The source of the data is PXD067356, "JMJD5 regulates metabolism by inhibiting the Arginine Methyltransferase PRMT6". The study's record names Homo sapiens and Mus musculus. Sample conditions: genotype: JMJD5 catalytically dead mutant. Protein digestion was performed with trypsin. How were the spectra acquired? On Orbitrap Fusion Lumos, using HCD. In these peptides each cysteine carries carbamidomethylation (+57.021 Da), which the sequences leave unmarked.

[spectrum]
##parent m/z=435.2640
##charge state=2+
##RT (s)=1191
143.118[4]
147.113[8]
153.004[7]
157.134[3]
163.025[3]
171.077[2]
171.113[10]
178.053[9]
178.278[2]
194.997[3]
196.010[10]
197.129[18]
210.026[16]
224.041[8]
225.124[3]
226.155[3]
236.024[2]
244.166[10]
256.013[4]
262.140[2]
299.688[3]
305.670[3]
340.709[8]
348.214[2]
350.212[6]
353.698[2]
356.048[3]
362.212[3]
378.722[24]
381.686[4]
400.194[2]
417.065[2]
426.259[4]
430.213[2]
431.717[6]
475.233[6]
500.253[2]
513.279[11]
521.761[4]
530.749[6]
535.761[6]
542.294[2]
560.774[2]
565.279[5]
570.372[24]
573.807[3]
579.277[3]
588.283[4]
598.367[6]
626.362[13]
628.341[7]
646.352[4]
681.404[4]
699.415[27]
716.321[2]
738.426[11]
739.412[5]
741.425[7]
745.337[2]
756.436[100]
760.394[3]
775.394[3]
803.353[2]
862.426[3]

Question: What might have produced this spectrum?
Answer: LGEGRLPK
Match confidence: secure
Next best: n/a

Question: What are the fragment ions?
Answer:
143.118	a2
147.113	y1
171.113	b2
226.155	y2-H2O
244.166	y2
350.212	y6²⁺
353.698	b7-NH3²⁺
362.212	b7²⁺
378.722	y7²⁺
400.194	int GEGR
426.259	p-H2O²⁺
513.279	b5
570.372	y5
598.367	a6
626.362	b6
681.404	y6-H2O
699.415	y6
738.426	y7-H2O
739.412	y7-NH3
756.436	y7